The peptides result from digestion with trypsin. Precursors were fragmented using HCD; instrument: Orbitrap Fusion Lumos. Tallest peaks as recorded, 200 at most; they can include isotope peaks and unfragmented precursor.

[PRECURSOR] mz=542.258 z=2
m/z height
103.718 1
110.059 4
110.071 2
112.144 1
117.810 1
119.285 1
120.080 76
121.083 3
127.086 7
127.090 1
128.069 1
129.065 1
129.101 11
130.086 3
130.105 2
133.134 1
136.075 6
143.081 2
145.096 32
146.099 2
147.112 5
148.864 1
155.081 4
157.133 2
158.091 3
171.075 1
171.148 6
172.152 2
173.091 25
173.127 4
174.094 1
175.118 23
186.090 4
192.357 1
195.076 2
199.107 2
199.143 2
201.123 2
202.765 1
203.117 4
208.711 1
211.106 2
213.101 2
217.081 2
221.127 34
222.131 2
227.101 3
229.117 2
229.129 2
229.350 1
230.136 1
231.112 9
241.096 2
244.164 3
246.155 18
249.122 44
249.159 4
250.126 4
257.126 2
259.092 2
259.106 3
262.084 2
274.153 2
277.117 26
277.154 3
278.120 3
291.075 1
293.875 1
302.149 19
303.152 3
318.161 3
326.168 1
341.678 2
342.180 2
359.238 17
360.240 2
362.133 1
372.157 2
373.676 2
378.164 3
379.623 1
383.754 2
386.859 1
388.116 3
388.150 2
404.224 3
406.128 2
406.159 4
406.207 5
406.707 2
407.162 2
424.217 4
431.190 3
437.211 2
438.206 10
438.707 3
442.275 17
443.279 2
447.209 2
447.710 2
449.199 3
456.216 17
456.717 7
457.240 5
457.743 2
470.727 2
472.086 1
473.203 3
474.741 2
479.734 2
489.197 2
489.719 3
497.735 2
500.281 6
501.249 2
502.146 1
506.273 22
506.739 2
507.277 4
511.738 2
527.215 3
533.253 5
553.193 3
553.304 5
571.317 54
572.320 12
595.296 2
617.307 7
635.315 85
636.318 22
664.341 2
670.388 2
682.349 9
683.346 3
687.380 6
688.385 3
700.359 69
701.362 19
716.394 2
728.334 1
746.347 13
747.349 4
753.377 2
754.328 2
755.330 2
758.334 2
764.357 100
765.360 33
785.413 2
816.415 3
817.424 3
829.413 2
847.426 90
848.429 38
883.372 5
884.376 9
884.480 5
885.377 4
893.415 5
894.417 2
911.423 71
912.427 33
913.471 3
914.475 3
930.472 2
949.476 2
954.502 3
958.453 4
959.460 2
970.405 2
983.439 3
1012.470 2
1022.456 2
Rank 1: ATFEEM[Oxidation]IAR, firm, 99%
Cleavages seen: 8 of 8
Stretches of unproven order: none
Fragment ions: y1+ = 175.118 | y2+ = 246.155 | y3+ = 359.238 | y4+ = 506.273 | y5+ = 635.315 | y5++ = 318.161 | y6+ = 764.357 | y7+ = 911.423 | y7++ = 456.216 | y8+ = 1012.470 | y8++ = 506.739 | b2+ = 173.091 | b4+ = 449.199 | y1-NH3+ = 158.091 | y2-NH3+ = 229.129 | y4-CH4SO+ = 442.275 | y5-CH4SO+ = 571.317 | y5-H2O+ = 617.307 | y6-CH4SO+ = 700.359 | y6-H2O+ = 746.347 | y6-H2O++ = 373.676 | y7-CH4SO+ = 847.426 | y7-H2O+ = 893.415 | y7-CH4SO++ = 424.217 | y7-H2O++ = 447.209 | y8-CH4SO++ = 474.741 | y8-H2O++ = 497.735 | b2-H2O+ = 155.081 | b3-H2O+ = 302.149 | b4-H2O+ = 431.190 | a2+ = 145.096 | p-H2O++ = 533.253 | TF-CO internal = 221.127 | TF-H2O internal = 231.112 | TF internal = 249.122 | EE internal = 259.092 | FE-H2O internal = 259.106 | FE internal = 277.117 | TFE internal = 378.164 | EEM[Oxidation]-H2O internal = 388.116 | FEE-H2O internal = 388.150 | EEM[Oxidation] internal = 406.128 | FEE internal = 406.159 | FEEM[Oxidation] internal = 553.193 | Imm-F = 120.080 | Imm-F M+1 = 121.083 | a2+ M+1 = 146.099 | b2+ M+1 = 174.094 | TF-CO internal M+1 = 222.131 | TF internal M+1 = 250.126 | FE internal M+1 = 278.120 | b3-H2O+ M+1 = 303.152 | y3+ M+1 = 360.240 | FEE internal M+1 = 407.162 | y4-CH4SO+ M+1 = 443.279 | y7-H2O++ M+1 = 447.710 | y7++ M+1 = 456.717 | y4+ M+1 = 507.277 | y5-CH4SO+ M+1 = 572.320 | y5+ M+1 = 636.318 | y6-CH4SO+ M+1 = 701.362 | y6-H2O+ M+1 = 747.349 | y6+ M+1 = 765.360 | y7-CH4SO+ M+1 = 848.429 | y7-H2O+ M+1 = 894.417 | y7+ M+1 = 912.427